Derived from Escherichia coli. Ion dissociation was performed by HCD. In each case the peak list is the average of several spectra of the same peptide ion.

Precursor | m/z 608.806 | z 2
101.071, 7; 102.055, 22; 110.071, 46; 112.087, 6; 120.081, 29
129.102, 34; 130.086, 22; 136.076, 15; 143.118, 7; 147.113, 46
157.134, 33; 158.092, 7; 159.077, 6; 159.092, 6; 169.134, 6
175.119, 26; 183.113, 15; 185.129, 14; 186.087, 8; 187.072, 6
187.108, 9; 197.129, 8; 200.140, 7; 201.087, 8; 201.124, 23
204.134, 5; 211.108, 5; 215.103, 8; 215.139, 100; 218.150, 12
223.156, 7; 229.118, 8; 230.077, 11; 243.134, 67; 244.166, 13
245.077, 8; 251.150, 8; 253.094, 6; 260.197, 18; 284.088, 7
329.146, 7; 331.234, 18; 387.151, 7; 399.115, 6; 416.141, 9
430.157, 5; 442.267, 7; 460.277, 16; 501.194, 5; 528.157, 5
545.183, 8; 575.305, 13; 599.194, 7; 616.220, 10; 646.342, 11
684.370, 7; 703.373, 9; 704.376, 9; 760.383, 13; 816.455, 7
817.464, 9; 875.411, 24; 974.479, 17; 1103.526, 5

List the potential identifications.
- LEVDNADEALK, probability 0.99

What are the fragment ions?
| m/z | ion |
|---|---|
| 215.139 | a2+ |
| 243.134 | b2+ |
| 147.113 | y1+ |
| 129.102 | y1-H2O+ |
| 157.134 | int AL-CO |
| 875.411 | y8+ |
| 201.124 | int EV-CO |
| 130.086 | y1-NH3+ |
| 102.055 | immonium E |
| 331.234 | y3+ |
| 260.197 | y2+ |
| 974.479 | y9+ |
| 460.277 | y4+ |
| 185.129 | int AL |
| 760.383 | y7+ |
| 575.305 | y5+ |
| 230.077 | int DN |
| 646.342 | y6+ |
| 416.141 | int DNAD |
| 187.108 | int VD-CO |
| 215.103 | int VD |
| 229.118 | int EV |
| 186.087 | int NA |
| 201.087 | int EA |
| 245.077 | int DE |
| 387.151 | int ADEA |
| 158.092 | int NA-CO |
| 329.146 | int VDN |
| 442.267 | y4-H2O+ |
| 187.072 | int AD |
| 159.077 | int AD-CO |
| 211.108 | int EV-H2O |
| 1103.526 | y10+ |
| 430.157 | int NADE |

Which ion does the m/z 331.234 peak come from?
The peak at m/z 331.234 belongs to y3+, i.e. the last 3 residues (ALK), charge 1+.